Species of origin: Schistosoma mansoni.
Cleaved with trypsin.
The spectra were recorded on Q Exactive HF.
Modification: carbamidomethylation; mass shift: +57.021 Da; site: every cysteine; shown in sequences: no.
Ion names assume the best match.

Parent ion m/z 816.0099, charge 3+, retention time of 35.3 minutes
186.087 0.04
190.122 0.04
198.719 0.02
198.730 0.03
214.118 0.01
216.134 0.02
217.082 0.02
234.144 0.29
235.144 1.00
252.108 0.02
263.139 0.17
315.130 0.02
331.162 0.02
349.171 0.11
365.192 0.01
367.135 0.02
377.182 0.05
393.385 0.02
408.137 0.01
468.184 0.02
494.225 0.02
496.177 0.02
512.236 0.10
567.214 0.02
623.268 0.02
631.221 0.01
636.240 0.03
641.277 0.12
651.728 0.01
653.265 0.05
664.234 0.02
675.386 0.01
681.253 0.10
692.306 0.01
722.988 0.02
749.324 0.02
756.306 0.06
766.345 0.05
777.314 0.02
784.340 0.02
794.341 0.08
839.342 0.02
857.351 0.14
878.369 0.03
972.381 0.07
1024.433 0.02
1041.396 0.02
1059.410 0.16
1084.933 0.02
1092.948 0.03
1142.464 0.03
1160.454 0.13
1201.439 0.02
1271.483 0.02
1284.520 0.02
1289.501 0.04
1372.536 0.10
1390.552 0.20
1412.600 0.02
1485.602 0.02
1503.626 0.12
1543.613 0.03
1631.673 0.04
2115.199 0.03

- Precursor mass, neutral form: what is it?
  In daltons, 2445.008, from (m/z − 1.00728) × 3.

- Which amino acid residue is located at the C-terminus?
  Lysine, i.e. K.

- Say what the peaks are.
  y2 234.144
y3 349.171
y4 512.236
y5 641.277
y6 756.306
y7 857.351
y8 972.381
y9 1059.410
y10 1160.454
y11 1289.501
y12 1390.552
y13 1503.626
b2 263.139
b3 377.182
y2-H2O 216.134
y3-H2O 331.162
y4-H2O 494.225
y5-H2O 623.268
y7-H2O 839.342
y9-H2O 1041.396
y11-H2O 1271.483
y12-H2O 1372.536
a2 235.144
int(NA) 186.087
int(VN) 214.118
int(DT) 217.082
int(NH) 252.108
int(NAE) 315.130
int(NHL) 365.192
int(DNH) 367.135
int(DEY) 408.137
int(EDNH) 496.177

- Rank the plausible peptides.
  YVNAEDNHLTETSDTDEYDSK - 99%

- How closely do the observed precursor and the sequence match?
  The mass error is -0.5 ppm, as the calculated m/z is 816.0103.